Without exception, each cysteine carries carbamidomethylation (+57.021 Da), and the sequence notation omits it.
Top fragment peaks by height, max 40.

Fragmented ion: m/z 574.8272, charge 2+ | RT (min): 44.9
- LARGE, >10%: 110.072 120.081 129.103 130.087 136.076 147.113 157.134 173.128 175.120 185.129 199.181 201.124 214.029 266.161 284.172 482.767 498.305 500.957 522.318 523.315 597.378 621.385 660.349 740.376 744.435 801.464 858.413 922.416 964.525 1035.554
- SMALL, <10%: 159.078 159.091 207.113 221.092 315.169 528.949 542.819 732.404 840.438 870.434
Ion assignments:
* 147.113 = y1 +K
* 284.172 = y2 +H
* 498.305 = y4 +TL
* 597.378 = y5 +V
* 744.435 = y6 +F
* 801.464 = y7 +G
* 964.525 = y8 +Y
* 482.767 = y8^2+
* 1035.554 = y9 +A
* 185.129 = b2 +LA
* 129.103 = y1-H2O
* 130.087 = y1-NH3
* 266.161 = y2-H2O
* 157.134 = a2
* 173.128 = int VT-CO
* 201.124 = int VT
* 221.092 = int YG
* 110.072 = imm H
* 120.081 = imm F
* 136.076 = imm Y
Shortlist:
#1 LAYGFVTLHK (0.99)
PTMs: none
Molecular formula: C56H85N13O13
Calculated mass: 1147.6390 Da
Matched intensity: 68%
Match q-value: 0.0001
Organism: Danio rerio
Measured neutral mass: 1147.640 Da
Order not shown by the fragments: T7-L8

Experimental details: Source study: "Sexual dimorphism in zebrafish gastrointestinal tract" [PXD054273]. The biological source of the sample is Danio rerio. Experimental condition: material: gastrointestinal tract. The proteins were cleaved with trypsin. The instrument was Q Exactive HF, and the fragmentation method was HCD.